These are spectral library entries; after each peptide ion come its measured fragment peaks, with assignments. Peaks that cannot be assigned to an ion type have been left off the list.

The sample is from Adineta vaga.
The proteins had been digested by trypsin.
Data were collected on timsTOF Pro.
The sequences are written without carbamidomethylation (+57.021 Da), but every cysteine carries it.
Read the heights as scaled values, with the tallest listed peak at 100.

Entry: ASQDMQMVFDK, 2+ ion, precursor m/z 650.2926
262.138 26 y2
331.122 24 internal-SQD
409.210 100 y3
767.374 45 y6
898.410 20 y7
1013.441 38 y8
1124.487 14 y9-NH3
Confidence: almost certain